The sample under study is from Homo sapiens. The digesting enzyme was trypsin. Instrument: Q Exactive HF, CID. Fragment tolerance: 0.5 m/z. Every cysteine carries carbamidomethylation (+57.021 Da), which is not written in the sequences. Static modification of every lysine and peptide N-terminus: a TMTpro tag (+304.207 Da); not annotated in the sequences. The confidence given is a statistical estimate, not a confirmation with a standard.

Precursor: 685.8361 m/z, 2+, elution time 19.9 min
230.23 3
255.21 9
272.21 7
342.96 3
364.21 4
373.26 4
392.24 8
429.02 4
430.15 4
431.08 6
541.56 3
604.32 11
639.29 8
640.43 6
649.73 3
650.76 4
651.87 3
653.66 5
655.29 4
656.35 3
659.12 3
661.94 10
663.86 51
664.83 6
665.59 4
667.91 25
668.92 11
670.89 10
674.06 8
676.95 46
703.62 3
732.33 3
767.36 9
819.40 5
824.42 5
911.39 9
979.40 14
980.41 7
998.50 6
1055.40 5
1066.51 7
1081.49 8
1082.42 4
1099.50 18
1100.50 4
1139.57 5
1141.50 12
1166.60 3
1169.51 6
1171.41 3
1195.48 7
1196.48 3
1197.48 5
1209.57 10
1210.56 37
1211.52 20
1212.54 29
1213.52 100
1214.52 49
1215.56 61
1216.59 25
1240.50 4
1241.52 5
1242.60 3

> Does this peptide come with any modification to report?
None.

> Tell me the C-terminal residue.
Arginine, i.e. R.

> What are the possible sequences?
SCSQGSSTPR
Reliability: firm, 99%

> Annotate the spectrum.
255.21 y2-NH3
272.21 y2
364.21 a1
373.26 y3
392.24 b1
604.32 y6
639.29 b3
676.95 prec-H2O++
732.33 y7
767.36 b4
819.40 y8
824.42 b5
911.39 b6
979.40 y9
998.50 b7
1081.49 b8-H2O
1099.50 b8
1100.50 b8 isotope